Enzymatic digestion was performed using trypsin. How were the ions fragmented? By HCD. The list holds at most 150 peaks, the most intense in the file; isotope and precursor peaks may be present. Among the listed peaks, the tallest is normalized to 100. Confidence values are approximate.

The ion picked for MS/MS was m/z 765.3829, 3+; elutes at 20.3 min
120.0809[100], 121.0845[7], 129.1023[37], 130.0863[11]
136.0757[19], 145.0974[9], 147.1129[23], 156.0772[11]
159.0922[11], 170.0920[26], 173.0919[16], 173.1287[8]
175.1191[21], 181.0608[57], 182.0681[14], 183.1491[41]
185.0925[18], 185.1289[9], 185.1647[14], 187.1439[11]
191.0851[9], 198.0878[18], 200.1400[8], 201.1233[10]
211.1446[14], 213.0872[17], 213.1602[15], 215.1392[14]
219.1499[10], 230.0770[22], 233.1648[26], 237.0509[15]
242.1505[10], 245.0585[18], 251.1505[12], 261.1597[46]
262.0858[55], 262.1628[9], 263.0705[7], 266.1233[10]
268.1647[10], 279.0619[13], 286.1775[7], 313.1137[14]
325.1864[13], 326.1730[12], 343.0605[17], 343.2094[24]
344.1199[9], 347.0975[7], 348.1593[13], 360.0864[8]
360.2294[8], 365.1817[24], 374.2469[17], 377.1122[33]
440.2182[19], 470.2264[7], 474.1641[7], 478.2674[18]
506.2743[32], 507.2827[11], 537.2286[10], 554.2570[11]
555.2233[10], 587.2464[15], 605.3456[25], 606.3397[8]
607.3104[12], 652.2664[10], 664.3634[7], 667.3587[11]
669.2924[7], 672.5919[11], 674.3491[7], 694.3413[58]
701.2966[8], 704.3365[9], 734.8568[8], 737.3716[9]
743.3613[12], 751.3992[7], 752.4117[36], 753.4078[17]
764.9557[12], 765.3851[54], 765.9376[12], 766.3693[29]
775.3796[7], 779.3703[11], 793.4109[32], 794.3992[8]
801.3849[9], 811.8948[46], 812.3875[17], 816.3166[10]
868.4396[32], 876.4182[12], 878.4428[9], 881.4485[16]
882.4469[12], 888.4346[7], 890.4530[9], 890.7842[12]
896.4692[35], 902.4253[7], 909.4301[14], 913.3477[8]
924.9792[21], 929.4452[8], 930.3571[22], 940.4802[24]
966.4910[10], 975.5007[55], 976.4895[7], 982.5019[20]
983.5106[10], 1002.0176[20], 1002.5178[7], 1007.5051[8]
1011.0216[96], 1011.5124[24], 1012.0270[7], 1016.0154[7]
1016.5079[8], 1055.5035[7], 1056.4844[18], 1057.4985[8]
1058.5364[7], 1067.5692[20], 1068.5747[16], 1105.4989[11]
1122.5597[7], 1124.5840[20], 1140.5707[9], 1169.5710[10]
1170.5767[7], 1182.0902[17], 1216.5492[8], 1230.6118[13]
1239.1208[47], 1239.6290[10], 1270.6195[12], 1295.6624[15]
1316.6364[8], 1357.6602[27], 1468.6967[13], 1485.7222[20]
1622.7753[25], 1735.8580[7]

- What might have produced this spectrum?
  LFILSSSSGDFSATEFVYPAR, probability 99%

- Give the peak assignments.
  120.0809 (imm. F) | 121.0845 (imm. F isotope) | 136.0757 (imm. Y) | 175.1191 (y1) | 233.1648 (a2) | 261.1597 (b2) | 262.1628 (b2 isotope) | 343.2094 (y3) | 374.2469 (b3) | 506.2743 (y4) | 507.2827 (y4 isotope) | 605.3456 (y5) | 752.4117 (y6) | 765.3851 (parent^3+) | 881.4485 (y7) | 882.4469 (y7 isotope) | 982.5019 (y8) | 983.5106 (y8 isotope) | 1007.5051 (b10) | 1122.5597 (y10-18) | 1140.5707 (y10) | 1270.6195 (y11-17)

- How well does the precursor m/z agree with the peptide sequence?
  Since the calculated m/z is 765.3828, the error works out to +0.1 ppm.